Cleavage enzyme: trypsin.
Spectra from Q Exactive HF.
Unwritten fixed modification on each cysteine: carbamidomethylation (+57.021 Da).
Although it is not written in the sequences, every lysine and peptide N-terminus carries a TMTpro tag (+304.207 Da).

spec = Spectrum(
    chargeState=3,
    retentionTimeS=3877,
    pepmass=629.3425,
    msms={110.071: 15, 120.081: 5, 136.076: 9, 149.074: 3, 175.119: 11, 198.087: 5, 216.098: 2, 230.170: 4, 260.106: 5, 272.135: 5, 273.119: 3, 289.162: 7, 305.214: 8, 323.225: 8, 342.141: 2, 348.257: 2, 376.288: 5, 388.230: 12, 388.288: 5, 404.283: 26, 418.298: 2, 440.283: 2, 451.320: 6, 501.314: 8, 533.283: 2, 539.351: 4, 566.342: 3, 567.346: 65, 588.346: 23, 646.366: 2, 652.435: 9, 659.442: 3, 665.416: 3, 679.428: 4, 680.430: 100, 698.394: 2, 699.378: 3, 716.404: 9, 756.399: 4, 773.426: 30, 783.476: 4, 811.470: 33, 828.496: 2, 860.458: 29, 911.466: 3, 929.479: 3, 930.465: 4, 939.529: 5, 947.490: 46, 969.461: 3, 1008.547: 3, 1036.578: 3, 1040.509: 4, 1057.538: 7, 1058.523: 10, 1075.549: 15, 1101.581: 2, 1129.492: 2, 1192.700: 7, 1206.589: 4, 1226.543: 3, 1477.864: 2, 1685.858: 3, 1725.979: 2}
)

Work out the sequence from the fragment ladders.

The 3+ precursor at m/z 629.3425 corresponds to a neutral mass of 1885.006 Da.

y ladder, starting at 19.018 for water plus a proton, read from the C-terminus:
y1 175.119: +156.101 = R
y2 289.162: +114.043 = N
y3 388.230: +99.068 = V
y4 501.314: +113.084 = L/I
y5 588.346: +87.032 = S
y6 716.404: +128.058 = Q
y7 773.426: +57.022 = G
y8 860.458: +87.032 = S
y9 947.490: +87.032 = S
y10 1075.549: +128.059 = Q
y11 1206.589: +131.040 = M
From the final y ion to the full peptide (MH+): 679.42 = an open gap

b series, N-terminal residue first, counted from a proton (1.007):
b1 404.283: +403.276 = V with the terminal +304.21
b2 567.346: +163.063 = Y
b3 680.430: +113.084 = L/I
b4 811.470: +131.040 = M
b5 939.529: +128.059 = Q

The peptide VYLMQSSGQSIVNR is the match, with a theoretical mass of 1885.005 Da. The mass differences alone cannot distinguish L from I.

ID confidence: high
Annotation: b3 = 680.430 | b2 = 567.346 | y9 = 947.490 | b4 = 811.470 | y7 = 773.426 | y8 = 860.458 | b1 = 404.283 | y5 = 588.346 | y10 = 1075.549 | y3 = 388.230 | y1 = 175.119 | y10-NH3 = 1058.523 | a3 = 652.435 | y6 = 716.404 | immonium Y = 136.076 | intact tag = 305.214 | y4 = 501.314 | y2 = 289.162 | y10-H2O = 1057.538 | b5 = 939.529 | a1 = 376.288 | internal MQ = 260.106 | y2-NH3 = 272.135 | internal QS-H2O = 198.087 | a2 = 539.351 | a4 = 783.476 | y9-NH3 = 930.465 | y7-NH3 = 756.399 | y11 = 1206.589 | b6-H2O = 1008.547 | y6-NH3 = 699.378 | y9-H2O = 929.479 | internal SGQ = 273.119 | y6-H2O = 698.394 | internal QS = 216.098